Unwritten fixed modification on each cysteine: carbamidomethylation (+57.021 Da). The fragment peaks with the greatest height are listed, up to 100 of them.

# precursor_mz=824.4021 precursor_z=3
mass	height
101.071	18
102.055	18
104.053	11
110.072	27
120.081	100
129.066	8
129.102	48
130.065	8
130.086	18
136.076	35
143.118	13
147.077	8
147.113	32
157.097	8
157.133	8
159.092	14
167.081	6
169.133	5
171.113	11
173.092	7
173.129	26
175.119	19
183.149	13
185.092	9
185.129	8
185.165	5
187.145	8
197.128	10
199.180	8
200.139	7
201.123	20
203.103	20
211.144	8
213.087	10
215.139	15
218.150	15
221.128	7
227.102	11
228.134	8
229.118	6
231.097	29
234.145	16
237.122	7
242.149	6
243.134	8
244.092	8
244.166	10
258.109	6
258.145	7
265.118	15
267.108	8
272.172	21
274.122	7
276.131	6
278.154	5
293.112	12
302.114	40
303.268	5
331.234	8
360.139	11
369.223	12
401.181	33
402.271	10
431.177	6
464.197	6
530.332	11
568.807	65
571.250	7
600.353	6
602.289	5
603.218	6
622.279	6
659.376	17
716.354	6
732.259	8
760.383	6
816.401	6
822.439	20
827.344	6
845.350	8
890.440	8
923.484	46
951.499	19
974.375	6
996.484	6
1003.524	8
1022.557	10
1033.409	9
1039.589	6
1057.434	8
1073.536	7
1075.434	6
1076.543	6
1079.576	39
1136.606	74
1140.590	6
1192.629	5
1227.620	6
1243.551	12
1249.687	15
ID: TEEAGDEIETFGLGVTYEQALAK
How sure: 99%
Alternatives: n/a
Protein match: Microtubule-associated protein 2 (MAP2, P11137); Observed mass: 2470.184 Da
Ions assigned:
101.07  imm(Q)
102.06  imm(E)
120.08  imm(F)
129.10  y1-18
130.09  y1-17
136.08  imm(Y)
147.11  y1
200.14  y2-18
201.12  y2-17
203.10  a2
213.09  b2-18
218.15  y2
228.13  internal GLG
231.10  b2
244.09  internal AGD
258.11  internal EAG
258.15  internal GVT
331.23  y3
360.14  b3
402.27  y4
431.18  b4
530.33  y5
603.22  b6
659.38  y6
732.26  b7
822.44  y7
827.34  b8-18
845.35  b8
923.48  y8
1022.56  y9
1057.43  b10-18
1075.43  b10
1079.58  y10
1249.69  y12

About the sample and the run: Sampled organism(s): Homo sapiens. Tissue lysed in 5% SDS, S-Trap digestion with trypsin, nanoUPLC C18 (T3 HSS) 150 min gradient, Q Exactive HFX, data-dependent acquisition Top20. Sample details: material: brain tissue; clinical group: idiopathic Parkinson's disease. The protein sample was treated with trypsin for digestion. Fragmentation method: HCD.